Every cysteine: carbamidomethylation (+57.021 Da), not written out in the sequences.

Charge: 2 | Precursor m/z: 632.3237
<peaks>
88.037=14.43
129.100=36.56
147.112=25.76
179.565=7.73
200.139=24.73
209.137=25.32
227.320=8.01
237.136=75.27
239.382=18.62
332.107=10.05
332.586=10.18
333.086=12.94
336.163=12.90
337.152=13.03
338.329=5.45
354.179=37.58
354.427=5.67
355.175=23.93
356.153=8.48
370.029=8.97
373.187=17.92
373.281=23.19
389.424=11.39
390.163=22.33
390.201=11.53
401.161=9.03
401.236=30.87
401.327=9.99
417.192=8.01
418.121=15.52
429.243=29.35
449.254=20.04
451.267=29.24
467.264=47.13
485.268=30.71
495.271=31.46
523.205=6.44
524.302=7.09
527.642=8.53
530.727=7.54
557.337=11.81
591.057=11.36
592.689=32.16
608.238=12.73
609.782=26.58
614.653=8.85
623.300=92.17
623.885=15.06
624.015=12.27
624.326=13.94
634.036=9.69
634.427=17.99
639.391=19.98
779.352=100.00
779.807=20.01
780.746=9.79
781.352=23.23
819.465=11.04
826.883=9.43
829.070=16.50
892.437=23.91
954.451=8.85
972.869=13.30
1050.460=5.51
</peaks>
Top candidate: GCNLYVKPNAK
Probability: 90%
Alternative assignments: n/a
Modifications: only the fixed ones; Chemical formula: C55H90N16O16S; Calculated monoisotopic mass: 1262.6441 Da; Matched intensity: 12%; Bonds covered: 5 of 10; Measured neutral mass: 1262.633 Da
Peak labels:
y1 147.112
y4 429.243
y5 557.337
y7 819.465
b5 608.238
y1-H2O 129.100
y2-H2O 200.139

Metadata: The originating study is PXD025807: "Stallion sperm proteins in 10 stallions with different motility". The sample was taken from Equus caballus. Sample conditions: material: spermatozoa; method: reversed-phase UHPLC, positive ESI, Q-TOF, auto MS/MS, label-free. Digest: trypsin. The experiment used CID for fragmentation.